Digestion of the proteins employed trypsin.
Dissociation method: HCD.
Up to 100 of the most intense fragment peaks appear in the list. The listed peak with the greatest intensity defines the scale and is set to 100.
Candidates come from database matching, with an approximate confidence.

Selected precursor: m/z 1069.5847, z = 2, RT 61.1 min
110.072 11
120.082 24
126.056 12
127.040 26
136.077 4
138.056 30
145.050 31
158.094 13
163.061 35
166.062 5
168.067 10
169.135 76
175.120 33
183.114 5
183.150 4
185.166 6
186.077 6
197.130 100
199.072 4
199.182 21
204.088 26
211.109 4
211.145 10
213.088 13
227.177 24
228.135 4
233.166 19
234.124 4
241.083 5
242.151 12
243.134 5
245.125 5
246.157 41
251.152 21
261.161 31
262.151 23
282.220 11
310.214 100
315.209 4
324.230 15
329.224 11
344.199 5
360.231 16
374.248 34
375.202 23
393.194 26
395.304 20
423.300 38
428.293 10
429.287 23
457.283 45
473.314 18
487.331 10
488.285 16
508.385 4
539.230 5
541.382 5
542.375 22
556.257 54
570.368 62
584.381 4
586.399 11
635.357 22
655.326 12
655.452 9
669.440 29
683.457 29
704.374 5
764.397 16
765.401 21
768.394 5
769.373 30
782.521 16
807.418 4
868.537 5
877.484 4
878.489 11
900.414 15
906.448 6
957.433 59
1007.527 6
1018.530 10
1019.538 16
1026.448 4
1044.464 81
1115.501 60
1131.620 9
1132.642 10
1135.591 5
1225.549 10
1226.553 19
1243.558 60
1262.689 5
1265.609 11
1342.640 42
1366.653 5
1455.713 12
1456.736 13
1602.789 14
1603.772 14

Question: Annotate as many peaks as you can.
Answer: imm. F = 120.082 | imm. Y = 136.077 | y1-NH3 = 158.094 | y1 = 175.120 | a2 = 199.182 | b2 = 227.177 | y2-NH3 = 245.125 | y2 = 262.151 | int LPV = 310.214 | b3 = 324.230 | int VIF = 360.231 | int IFL = 374.248 | y3 = 393.194 | a4 = 395.304 | b4 = 423.300 | int PVIF = 457.283 | int VIFL = 473.314 | y4-NH3 = 539.230 | y4 = 556.257 | int PVIFL = 570.368 | y5 = 655.326 | int PVIFLV = 669.440 | b6 = 683.457 | y6 = 769.373 | y7 = 900.414 | y8 = 957.433 | y9-H2O = 1026.448 | y9 = 1044.464 | y10 = 1115.501 | y11-H2O = 1225.549 | y11-NH3 = 1226.553 | y11 = 1243.558 | y12 = 1342.640 | y13 = 1455.713 | y14 = 1602.789

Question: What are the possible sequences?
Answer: LLPVIFLVQASGMNVYMSR
ID confidence: very high
Other possibilities: n/a

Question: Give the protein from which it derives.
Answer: Sideroflexin-4 (SFXN4, Q6P4A7), residues 199 to 217.

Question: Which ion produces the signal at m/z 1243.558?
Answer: The signal at m/z 1243.558 is annotated y11: the last 11 residues (QASGMNVYMSR), charge 1+.

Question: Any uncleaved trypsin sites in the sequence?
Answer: Missed cleavages: none.